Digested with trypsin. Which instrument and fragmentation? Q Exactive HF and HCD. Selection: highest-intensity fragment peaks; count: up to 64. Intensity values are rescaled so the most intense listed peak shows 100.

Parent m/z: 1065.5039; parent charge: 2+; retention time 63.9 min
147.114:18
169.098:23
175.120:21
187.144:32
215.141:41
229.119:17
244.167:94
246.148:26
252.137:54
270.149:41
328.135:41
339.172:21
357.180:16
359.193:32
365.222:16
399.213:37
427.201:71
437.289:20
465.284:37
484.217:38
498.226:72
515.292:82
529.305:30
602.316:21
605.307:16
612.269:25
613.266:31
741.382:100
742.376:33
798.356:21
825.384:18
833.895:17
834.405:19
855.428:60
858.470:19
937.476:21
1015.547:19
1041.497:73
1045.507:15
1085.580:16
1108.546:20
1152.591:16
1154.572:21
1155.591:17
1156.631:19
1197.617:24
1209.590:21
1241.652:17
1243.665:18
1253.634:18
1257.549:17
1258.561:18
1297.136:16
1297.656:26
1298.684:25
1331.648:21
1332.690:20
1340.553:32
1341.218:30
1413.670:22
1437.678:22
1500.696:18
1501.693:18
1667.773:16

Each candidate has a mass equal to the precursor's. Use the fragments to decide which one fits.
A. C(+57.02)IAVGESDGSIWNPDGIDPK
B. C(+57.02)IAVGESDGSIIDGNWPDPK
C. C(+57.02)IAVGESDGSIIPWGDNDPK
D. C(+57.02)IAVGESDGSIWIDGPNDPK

A fits best.

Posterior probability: 99%
Assignments: 147.114 y1, 244.167 y2, 359.193 y3, 529.305 y5, 741.382 y7, 855.428 y8, 1041.497 y9, 1154.572 y10, 1413.670 y13, 1500.696 y14, 1257.549 b12-H2O, 357.180 internal AVGE, 498.226 internal PDGID, 1258.561 b12-H2O iso1, 1501.693 y14 iso1